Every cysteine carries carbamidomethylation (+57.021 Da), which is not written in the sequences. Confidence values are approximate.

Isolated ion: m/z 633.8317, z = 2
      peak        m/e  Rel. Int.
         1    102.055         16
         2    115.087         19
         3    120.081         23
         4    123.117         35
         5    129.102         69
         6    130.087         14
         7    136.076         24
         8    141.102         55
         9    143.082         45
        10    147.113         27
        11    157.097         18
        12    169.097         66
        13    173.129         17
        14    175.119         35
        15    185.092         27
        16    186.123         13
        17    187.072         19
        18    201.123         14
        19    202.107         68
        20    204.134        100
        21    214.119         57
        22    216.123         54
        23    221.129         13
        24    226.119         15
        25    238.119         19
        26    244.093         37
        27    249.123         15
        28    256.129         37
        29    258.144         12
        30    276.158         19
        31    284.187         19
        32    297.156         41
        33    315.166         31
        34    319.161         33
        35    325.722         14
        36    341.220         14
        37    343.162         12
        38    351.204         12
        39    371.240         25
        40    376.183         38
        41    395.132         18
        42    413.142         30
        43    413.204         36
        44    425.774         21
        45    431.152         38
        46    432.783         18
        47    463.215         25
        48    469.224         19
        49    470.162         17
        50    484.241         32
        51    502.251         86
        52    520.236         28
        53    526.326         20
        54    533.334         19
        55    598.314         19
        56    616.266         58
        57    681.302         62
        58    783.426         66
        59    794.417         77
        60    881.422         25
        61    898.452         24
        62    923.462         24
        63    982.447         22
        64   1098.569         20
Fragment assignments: 502.25 y4 | 129.10 y1-18 | 783.43 y7 | 169.10 b2 | 141.10 a2 | 256.13 b3 | 413.20 internal PSID | 484.24 b5 | 147.11 y1 | 881.42 y8-17 | 898.45 y8 | 1098.57 y10 | 276.16 y2 | 598.31 y11^2 | 238.12 b3-18 | 102.06 E immonium | 130.09 y1-17 | 258.14 y2-18 | 351.20 b4-18
Proposed peptides: {"APSIDPALPEEK": "99%"}
PTMs: none
Precursor error: -1.2 ppm
Matched intensity: 32%
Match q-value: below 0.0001
Source protein: Uncharacterized protein (Esi_0090_0052, D8LTY0)
Protein's organism: Ectocarpus siliculosus
Order not fixed by the main ion series: P6-L8, P9-E10

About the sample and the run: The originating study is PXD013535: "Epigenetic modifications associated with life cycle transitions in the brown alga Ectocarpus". The sample originates from Ectocarpus siliculosus. Conditions of this sample: strain: Ec32; material: histones from isolated nuclei; extract: acid-extracted histones, SDS-PAGE gel band, protease digest. For digestion, trypsin was used. Spectra were recorded on Q Exactive HF-X using HCD fragmentation.